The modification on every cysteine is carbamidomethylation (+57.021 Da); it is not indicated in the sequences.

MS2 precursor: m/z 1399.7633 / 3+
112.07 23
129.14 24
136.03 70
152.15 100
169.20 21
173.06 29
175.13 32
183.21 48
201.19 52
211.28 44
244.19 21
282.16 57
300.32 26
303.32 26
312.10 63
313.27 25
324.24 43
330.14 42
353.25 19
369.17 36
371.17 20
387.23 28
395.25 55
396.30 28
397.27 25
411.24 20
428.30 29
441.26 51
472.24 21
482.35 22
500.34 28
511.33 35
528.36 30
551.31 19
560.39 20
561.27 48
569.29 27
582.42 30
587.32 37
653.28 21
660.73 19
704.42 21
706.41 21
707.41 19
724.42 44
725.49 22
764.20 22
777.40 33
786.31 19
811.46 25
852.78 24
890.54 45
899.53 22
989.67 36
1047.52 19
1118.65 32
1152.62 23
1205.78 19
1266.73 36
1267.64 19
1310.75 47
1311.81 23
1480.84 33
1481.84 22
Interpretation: SLEGLSPTNKPSVPILAIPTTAGTAAEVTINYVITDEEKR at M+1 (confidence 0.85)
Formula: C185H307N47O63 | Calculated monoisotopic mass: 4195.2264 Da | Matched intensity: 43% | Bond coverage: 17 of 39 | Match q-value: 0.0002 | Protein: Lactaldehyde reductase (fucO, P0A9S2) | Location: 120-159 | Observed mass: 4196.268 Da (M+1 peak) | Order not fixed by the main ion series: S1-L2, P7-N9, K10-V13, I15-V28, T29-I30, T35-D36
Peak annotations: Imm-Y at 136.03, y2²⁺ at 152.15, y1 at 175.13, b2 at 201.19, y2 at 303.32, b3 at 330.14, b4 at 387.23, b5-H2O at 482.35, b5 at 500.34, y4 at 561.27, b6-H2O at 569.29, b6 at 587.32, b14²⁺ at 704.42, y6 at 777.40, y7 at 890.54, b9 at 899.53, y8 at 989.67, y9 at 1152.62, y10 at 1266.73, y10 isotope at 1267.64, b13 at 1310.75, b13 isotope at 1311.81, y12 at 1480.84, y12 isotope at 1481.84

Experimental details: Sample: Escherichia coli. Conditions of this sample: material: cell pellet; medium: Mueller-Hinton II broth; time: overnight culture. Cleaved with trypsin. Acquired on Orbitrap Fusion Lumos with HCD. Fragments were measured at unit resolution, so match them within 0.5 m/z.